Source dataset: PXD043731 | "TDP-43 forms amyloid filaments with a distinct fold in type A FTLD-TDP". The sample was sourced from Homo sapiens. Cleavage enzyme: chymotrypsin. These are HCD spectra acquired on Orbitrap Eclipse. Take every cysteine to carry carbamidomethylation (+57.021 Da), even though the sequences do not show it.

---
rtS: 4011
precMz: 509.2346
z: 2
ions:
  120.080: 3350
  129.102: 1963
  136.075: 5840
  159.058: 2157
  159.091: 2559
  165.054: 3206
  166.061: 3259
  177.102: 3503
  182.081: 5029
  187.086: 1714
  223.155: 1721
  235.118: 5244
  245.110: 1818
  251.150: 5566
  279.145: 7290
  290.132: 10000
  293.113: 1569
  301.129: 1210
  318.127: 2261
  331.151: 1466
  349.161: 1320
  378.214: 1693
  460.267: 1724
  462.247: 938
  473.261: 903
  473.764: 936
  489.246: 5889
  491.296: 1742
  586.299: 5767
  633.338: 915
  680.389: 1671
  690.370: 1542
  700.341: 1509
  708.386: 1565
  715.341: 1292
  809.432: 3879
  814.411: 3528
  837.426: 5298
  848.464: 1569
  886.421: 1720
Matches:
1. MWNPHLGY - almost certain
PTMs: none; Precursor error: +0.8 ppm; Matched intensity: 37%; Backbone bonds with an ion: 5 of 7; Source protein: Creatine kinase B-type (CKB, P12277); Location: 272-279; Order not shown by the fragments: H5-G7
Ions assigned:
imm. Y 136.075
imm. W 159.091
y1 182.081
a2 290.132
b2 318.127
int(NPH) 349.161
int(NPHL) 462.247
y4 489.246
y5 586.299
y6 700.341
y7 886.421